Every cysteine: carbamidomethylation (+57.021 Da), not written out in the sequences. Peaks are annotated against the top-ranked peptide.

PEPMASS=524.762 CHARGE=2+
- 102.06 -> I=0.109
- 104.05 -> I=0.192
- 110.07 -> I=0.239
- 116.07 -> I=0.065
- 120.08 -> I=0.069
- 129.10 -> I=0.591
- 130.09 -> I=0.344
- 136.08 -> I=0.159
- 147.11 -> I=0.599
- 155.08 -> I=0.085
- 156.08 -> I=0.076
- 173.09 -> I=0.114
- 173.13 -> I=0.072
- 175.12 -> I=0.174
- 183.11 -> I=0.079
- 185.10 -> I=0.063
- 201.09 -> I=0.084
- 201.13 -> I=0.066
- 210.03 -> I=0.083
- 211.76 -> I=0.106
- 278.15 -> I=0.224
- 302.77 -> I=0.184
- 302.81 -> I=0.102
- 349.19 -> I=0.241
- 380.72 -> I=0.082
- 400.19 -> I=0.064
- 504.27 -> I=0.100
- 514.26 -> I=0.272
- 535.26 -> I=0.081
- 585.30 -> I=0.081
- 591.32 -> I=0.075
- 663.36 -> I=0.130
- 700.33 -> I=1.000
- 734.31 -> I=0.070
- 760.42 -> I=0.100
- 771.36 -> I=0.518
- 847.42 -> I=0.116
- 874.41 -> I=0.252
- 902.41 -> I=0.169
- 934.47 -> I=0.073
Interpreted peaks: 147.11 (y1 +K), 278.15 (y2 +M), 349.19 (y3 +A), 535.26 (y5 +AD), 185.10 (b1 +[Formyl]-R), 514.26 (b4 +LTD), 585.30 (b5 +A), 700.33 (b6 +D), 771.36 (b7 +A), 902.41 (b8 +M), 129.10 (y1-H2O), 130.09 (y1-NH3), 734.31 (y7-NH3), 874.41 (a8), 104.05 (immonium M)
First choice: [Formyl]-RLTDADAMK
P(correct): 80%
Observed mass: 1047.509 Da

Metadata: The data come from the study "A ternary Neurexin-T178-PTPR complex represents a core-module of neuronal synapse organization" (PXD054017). Organisms in this study: Mus musculus and Rattus norvegicus. Protein digestion was performed with trypsin. Fragmentation method: HCD.